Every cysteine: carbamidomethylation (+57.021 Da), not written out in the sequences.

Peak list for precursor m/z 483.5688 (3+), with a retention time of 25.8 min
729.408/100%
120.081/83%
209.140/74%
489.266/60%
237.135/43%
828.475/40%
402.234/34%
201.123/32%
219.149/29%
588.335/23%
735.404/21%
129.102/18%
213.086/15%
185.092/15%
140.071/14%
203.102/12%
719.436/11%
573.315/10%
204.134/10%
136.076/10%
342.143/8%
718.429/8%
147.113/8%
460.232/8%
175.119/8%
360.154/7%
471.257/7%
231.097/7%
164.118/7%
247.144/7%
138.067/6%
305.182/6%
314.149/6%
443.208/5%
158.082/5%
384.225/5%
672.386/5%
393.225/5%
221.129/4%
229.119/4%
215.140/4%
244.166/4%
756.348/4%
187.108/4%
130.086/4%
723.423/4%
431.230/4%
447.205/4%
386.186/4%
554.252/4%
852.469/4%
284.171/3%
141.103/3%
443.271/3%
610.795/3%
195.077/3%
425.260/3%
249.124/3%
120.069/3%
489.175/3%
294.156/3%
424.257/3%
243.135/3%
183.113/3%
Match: DIIDVHYN(deam)GHHK
Estimated confidence: 0.60
Other candidates: anything else 0.40
Observed mass: 1447.685 Da
Matched peaks:
  129.102 y1-H2O
  130.086 y1-NH3
  136.076 immonium Y
  147.113 y1
  201.123 a2
  229.119 b2
  284.171 y2
  447.205 y7^2
  554.252 y9^2
  610.795 y10^2
  756.348 y6

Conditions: Experimental condition: organism: Metallosphaera javensis and Candidatus Micrarchaeota ARM-1; material: whole cells; treatment: co-culture with symbiont ARM-1. Digestion protease: trypsin. The instrument was Orbitrap Exploris 480, and the fragmentation method was HCD.